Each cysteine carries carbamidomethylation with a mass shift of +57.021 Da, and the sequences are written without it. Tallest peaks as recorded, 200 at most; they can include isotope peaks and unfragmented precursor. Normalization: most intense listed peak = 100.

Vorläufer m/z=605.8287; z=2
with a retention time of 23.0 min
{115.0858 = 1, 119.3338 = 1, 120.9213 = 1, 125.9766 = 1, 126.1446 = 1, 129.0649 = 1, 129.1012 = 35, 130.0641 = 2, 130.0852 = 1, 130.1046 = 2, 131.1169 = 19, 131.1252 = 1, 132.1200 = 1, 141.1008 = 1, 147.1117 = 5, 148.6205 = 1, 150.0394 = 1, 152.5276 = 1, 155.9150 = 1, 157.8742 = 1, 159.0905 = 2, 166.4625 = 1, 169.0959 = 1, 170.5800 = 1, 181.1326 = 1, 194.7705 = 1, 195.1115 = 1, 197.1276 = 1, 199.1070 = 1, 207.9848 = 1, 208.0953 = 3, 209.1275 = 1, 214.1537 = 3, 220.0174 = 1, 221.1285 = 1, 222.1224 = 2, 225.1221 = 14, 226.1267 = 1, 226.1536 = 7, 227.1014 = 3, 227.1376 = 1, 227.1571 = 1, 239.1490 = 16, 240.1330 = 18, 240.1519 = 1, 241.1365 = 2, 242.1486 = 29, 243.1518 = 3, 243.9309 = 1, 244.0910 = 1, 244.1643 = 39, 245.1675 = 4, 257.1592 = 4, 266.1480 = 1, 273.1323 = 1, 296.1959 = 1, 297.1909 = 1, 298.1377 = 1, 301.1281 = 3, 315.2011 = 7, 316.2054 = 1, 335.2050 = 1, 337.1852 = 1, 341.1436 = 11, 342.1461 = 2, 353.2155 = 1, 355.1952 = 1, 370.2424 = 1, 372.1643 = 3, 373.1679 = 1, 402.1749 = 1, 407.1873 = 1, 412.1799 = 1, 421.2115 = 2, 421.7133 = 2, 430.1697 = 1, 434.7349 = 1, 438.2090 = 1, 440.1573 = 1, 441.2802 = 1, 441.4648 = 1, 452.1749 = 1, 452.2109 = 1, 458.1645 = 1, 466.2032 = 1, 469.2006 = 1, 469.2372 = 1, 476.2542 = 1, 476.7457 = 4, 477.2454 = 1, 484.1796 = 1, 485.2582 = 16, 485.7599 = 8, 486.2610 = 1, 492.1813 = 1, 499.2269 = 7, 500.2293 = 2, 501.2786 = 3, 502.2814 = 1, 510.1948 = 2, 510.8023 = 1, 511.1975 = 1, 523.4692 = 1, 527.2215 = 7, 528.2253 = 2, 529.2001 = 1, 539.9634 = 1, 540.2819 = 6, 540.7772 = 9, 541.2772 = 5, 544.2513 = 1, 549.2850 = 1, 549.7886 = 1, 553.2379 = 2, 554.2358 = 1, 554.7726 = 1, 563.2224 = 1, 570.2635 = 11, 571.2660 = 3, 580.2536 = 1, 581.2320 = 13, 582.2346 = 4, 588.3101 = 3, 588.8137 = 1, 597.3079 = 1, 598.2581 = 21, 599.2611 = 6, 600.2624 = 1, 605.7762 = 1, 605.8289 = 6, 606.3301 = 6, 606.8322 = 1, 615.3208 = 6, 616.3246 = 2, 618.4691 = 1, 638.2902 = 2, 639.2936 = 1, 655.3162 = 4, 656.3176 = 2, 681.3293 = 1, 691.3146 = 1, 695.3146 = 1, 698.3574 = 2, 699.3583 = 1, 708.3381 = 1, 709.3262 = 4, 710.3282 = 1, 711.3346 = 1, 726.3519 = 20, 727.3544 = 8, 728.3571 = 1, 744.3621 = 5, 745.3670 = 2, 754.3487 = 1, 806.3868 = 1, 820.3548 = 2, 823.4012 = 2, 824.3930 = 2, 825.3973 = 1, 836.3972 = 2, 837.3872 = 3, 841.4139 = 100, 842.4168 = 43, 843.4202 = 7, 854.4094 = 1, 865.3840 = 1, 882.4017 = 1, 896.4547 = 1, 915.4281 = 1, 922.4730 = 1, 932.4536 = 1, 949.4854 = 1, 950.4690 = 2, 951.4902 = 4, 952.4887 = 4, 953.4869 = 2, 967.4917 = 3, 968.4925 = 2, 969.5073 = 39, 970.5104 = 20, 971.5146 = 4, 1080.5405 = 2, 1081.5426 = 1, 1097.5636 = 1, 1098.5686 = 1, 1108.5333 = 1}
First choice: IQKPENWAPK
P(correct): 99%
Modifications: none | Chemical formula: C56H87N15O15 | Calculated mass: 1209.6506 Da | Explained intensity: 77% | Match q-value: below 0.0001 | Observed mass: 1209.643 Da
Annotated peaks: y7 = 841.41 | y7 13C = 842.42 | y8 = 969.51 | y2 = 244.16 | y1-H2O = 129.10 | b2 = 242.15 | internal-PENWA = 598.26 | y6-H2O = 726.35 | y8 13C = 970.51 | y8^2 = 485.26 | b2-NH3 = 225.12 | internal-PEN = 341.14 | y9-NH3^2 = 540.78 | y8^2 13C = 485.76 | y6-H2O 13C = 727.35 | internal-PENW = 527.22 | y7 13C2 = 843.42 | y2-H2O = 226.15 | y3 = 315.20 | p^2 = 605.83 | internal-PENWA 13C = 599.26 | y5 = 615.32 | p^2 13C = 606.33 | y9-H2O^2 = 540.28 | y9-NH3^2 13C = 541.28 | y6 = 744.36 | y1 = 147.11 | y2 13C = 245.17 | y8 13C2 = 971.51 | y8-NH3^2 = 476.75 | internal-QK = 257.16 | y8-H2O = 951.49 | y8-H2O 13C = 952.49 | internal-NWA = 372.16 | y4 = 501.28 | internal-PE = 227.10 | b8 = 967.49 | internal-NW = 301.13 | b2 13C = 243.15 | a2 = 214.15 | y7-NH3 = 824.39 | y7^2 = 421.21 | y5 13C = 616.32 | y7^2 13C = 421.71 | b8 13C = 968.49 | immonium W = 159.09 | internal-PENW 13C = 528.23 | y9-NH3 = 1080.54 | b8-NH3 = 950.47 | y6 13C = 745.37 | y1-H2O 13C = 130.10 | y8-H2O 13C2 = 953.49 | y7-H2O = 823.40 | internal-PEN 13C = 342.15 | y8^2 13C2 = 486.26 | y1-NH3 = 130.09 | p^2 13C2 = 606.83 | b3 = 370.24 | y9^2 = 549.29 | y9-NH3 13C = 1081.54 | y6-H2O 13C2 = 728.36 | y9 = 1097.56 | b7 = 896.45 | y8-NH3^2 13C = 477.25 | internal-KPE-H2O = 337.19 | y4 13C = 502.28 | internal-PENWA 13C2 = 600.26 | y9^2 13C = 549.79 | y9 13C = 1098.57 | internal-PENWAP = 695.31 | internal-KPEN = 469.24 | y2-NH3 = 227.14 | internal-ENW = 430.17 | y2-H2O 13C = 227.16 | internal-KPE = 355.20 | y3-H2O = 297.19 | y3 13C = 316.21 | b2-NH3 13C = 226.13 | internal-NW-CO = 273.13 | b3-NH3 = 353.22 | y7-NH3 13C = 825.40 | y8-H2O^2 = 476.25 | internal-EN = 244.09 | internal-AP = 169.10 | b8-H2O = 949.49 | internal-PE-CO = 199.11 | internal-NWA 13C = 373.17 | internal-AP-CO = 141.10

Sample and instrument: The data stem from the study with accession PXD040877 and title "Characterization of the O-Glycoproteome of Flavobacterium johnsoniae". Species of origin: Flavobacterium johnsoniae UW101. The study characterises the O-glycoproteome of the gliding Bacteroidota bacterium Flavobacterium johnsoniae, identifying glycosylation sites and the major glycan structure. Cells were fractionated into membrane (cell envelope), soluble and culture fluid fractions. Each fraction was separated by SDS-PAGE into 12 bands and analysed. Sample details: strain: UW101; material: soluble fraction; extract: SDS-PAGE gel bands, trypsin digest. Protein digestion was performed with trypsin. Analysis was carried out on Orbitrap Fusion Lumos.